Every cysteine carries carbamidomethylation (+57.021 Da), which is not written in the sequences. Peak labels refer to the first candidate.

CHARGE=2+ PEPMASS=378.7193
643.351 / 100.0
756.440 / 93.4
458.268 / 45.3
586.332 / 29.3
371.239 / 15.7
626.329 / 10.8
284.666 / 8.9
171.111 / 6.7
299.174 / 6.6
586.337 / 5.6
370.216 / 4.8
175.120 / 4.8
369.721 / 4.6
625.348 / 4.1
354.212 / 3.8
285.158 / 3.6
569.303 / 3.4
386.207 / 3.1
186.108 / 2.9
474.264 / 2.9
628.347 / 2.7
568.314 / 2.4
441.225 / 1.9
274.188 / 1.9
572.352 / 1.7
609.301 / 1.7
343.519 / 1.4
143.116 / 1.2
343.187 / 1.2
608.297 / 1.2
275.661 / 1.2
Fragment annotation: 175.120 y1 +R, 274.188 y2 +V, 371.239 y3 +P, 458.268 y4 +S, 586.332 y5 +Q, 643.351 y6 +G, 171.111 b2 +IG, 299.174 b3 +Q, 386.207 b4 +S, 354.212 y3-NH3, 568.314 y5-H2O, 569.303 y5-NH3, 284.666 y5-H2O^2+, 285.158 y5-NH3^2+, 625.348 y6-H2O, 626.329 y6-NH3, 143.116 a2, 369.721 prec-H2O^2+, 370.216 prec-NH3^2+, 756.440 prec
Putative peptide: IGQSPVR (confident)
Molecular formula: C32H57N11O10
Theoretical neutral mass: 755.4290 Da
Error: -6.5 ppm
Share of listed intensity explained: 94%
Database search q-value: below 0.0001
Neutral mass: 755.424 Da
Residues whose order the peaks leave open: none

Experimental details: Protein digestion was performed with trypsin.